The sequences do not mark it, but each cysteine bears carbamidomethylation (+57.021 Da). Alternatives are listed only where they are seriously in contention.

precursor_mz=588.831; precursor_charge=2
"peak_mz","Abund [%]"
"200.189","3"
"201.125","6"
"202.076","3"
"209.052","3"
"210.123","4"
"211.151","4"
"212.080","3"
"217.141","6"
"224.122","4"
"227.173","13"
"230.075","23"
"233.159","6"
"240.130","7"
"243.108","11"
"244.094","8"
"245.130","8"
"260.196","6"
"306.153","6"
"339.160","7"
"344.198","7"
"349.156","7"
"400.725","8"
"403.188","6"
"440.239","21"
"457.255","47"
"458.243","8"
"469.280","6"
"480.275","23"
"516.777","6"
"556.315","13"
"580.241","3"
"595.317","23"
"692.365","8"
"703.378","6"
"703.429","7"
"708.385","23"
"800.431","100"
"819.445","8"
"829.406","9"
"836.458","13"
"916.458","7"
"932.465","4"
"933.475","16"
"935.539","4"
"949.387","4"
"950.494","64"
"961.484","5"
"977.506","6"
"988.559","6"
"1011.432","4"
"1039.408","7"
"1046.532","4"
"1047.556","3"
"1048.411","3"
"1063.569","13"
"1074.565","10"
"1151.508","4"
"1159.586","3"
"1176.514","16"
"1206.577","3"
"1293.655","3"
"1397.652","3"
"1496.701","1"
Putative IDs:
  LLNQIDGYLK (0.99)
Chemical formula: C54H89N13O16 | Theoretical neutral mass: 1175.6550 Da | Observed mass: 1175.647 Da
Peaks accounted for: b2 = 227.17; y2 = 260.20; b4 = 469.28; y4 = 480.28; y5 = 595.32; y6 = 708.39; y7 = 836.46; y8-NH3 = 933.48; y8 = 950.49; y9-NH3 = 1046.53; y9 = 1063.57

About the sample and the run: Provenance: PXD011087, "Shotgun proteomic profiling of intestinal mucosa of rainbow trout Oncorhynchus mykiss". Taxonomy: Oncorhynchus mykiss. Recorded for this sample: material: posterior intestinal mucosa; treatment: Yersinia ruckeri biotype 2 (A7959-11) bath exposure; time: 3 days post exposure; extract: FASP tryptic digest. Enzyme: trypsin. Measurements were performed with TripleTOF 5600 as the instrument.